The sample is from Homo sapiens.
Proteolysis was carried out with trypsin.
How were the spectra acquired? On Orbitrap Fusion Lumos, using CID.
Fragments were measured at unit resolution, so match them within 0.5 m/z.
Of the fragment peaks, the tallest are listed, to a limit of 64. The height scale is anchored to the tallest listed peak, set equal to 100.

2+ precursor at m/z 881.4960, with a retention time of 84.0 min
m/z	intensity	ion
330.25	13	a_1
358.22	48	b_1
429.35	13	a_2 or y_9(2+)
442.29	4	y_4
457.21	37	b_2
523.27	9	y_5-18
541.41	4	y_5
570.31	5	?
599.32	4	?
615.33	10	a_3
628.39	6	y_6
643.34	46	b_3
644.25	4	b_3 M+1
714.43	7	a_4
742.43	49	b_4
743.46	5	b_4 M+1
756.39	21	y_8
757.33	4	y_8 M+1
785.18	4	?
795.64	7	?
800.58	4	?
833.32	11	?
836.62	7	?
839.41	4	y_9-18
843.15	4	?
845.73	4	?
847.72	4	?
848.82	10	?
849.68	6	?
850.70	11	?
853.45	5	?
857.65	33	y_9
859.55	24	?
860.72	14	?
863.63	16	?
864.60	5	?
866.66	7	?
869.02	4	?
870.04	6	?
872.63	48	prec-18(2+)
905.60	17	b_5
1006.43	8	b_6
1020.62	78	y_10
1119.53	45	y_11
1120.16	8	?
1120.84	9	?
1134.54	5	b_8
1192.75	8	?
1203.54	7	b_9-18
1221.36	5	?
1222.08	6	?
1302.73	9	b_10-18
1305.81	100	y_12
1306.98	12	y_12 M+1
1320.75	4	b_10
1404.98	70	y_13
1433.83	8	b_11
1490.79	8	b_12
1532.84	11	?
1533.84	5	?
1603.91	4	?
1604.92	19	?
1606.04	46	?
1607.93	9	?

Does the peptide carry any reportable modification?
Yes. What should be reported: a TMT 6/10/11-plex tag on the N-terminus.

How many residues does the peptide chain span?
14 residues long.

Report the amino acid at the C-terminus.
Arginine (R).

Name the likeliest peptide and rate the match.
[TMT6plex]-QVWVYTGASVLGPR, confident